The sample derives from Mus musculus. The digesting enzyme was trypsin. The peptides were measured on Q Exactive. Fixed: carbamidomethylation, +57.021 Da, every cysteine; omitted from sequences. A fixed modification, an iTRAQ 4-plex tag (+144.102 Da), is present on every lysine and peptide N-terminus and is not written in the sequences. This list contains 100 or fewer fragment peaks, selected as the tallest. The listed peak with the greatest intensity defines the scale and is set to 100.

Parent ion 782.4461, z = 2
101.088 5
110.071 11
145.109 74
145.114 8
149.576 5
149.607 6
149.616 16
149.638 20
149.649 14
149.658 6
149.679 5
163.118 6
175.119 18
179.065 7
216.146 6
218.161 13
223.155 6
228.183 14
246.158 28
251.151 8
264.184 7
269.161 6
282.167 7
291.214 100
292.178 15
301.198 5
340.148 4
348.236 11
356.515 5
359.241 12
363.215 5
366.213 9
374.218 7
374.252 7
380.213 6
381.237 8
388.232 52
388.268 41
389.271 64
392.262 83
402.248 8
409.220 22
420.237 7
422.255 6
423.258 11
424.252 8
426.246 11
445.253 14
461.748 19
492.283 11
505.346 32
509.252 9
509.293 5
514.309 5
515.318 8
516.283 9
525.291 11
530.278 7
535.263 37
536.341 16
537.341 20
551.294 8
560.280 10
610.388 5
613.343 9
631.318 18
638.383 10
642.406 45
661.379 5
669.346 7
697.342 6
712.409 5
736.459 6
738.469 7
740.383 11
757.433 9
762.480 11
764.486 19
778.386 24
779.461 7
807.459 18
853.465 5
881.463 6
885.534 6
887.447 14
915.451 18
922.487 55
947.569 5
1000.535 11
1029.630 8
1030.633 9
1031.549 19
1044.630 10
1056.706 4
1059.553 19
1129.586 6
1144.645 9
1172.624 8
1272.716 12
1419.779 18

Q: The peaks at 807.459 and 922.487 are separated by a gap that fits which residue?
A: A gap of 115.028 fits aspartate (D), residue mass 115.027.

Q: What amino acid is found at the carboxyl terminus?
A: The residue is lysine (K).

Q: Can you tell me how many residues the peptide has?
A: Number of residues: 10.

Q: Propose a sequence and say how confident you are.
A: FAGDKDHLTK - very high

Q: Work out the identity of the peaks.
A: 110.07 (imm. H), 145.11 (cleaved tag), 264.18 (a(1)), 291.21 (y(1)), 292.18 (b(1)), 363.22 (b(2)), 374.25 (y(2)-18), 392.26 (y(2)), 420.24 (b(3)), 445.25 (GDK internal), 461.75 (b(6)(2+)), 505.35 (y(3)), 515.32 (y(6)(2+)), 525.29 (KDH internal), 530.28 (b(7)(2+)), 535.26 (b(4)), 560.28 (GDKD internal), 642.41 (y(4)), 757.43 (y(5)), 779.46 (a(5)), 807.46 (b(5)), 922.49 (b(6)), 1029.63 (y(6)), 1030.63 (y(6) M+1), 1031.55 (a(7)), 1059.55 (b(7)), 1172.62 (b(8)), 1272.72 (y(9))